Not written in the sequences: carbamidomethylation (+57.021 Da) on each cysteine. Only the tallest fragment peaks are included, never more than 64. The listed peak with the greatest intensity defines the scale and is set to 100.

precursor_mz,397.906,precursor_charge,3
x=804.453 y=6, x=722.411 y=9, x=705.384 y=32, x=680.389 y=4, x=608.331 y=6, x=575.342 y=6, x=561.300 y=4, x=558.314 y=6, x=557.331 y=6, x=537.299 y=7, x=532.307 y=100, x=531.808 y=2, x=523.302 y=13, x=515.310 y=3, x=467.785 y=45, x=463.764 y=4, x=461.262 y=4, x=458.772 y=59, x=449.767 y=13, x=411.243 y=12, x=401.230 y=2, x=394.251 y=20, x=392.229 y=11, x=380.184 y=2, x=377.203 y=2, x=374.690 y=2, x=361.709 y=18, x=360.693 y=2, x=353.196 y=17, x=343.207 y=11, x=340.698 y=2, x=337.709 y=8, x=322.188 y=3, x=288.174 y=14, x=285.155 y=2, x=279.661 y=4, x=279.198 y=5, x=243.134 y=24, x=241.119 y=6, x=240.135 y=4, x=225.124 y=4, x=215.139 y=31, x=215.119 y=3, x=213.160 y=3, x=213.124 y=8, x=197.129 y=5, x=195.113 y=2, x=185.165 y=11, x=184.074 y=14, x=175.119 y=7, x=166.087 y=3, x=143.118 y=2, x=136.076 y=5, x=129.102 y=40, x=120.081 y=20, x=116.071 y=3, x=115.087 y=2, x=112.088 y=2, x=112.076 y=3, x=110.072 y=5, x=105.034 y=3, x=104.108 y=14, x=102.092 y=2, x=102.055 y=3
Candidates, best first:
  KEIVPFRRF: probable
  KEIVFPRRF: unlikely
Two adjacent residues could be the other way round.
Chemical formula: C57H90N16O12
Theoretical neutral mass: 1190.6924 Da
Interpreted peaks under the best match:
ion	m/z
y1	166.087
y2	322.188
y5	722.411
y5(2+)	361.709
y6(2+)	411.243
y7(2+)	467.785
y8(2+)	532.307
y3-NH3	461.262
y4-NH3	608.331
y5-NH3	705.384
y5-NH3(2+)	353.196
y6-NH3	804.453
y8-H2O(2+)	523.302
b2-H2O	240.135
b2-NH3	241.119
parent-NH3(3+)	392.229
internal-IV-CO	185.165
internal-VP	197.129
internal-IV	213.160
internal-EI-CO	215.139
internal-EI-H2O	225.124
internal-EI	243.134
internal-PFR	401.230
internal-PFRR	557.331
Imm-E	102.055
Imm-R-NH3	112.088
Imm-F	120.081

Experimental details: The sample was sourced from Macrostomum lignano. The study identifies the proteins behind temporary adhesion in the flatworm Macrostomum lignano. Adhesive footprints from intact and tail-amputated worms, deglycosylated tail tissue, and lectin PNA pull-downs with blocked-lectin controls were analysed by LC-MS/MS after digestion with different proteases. Sample conditions: strain: DV1; material: tail tissue; extract: deglycosylated. The peptides come from proteins digested with Lys-N. Instrument used: Q Exactive. Fragmentation used: HCD.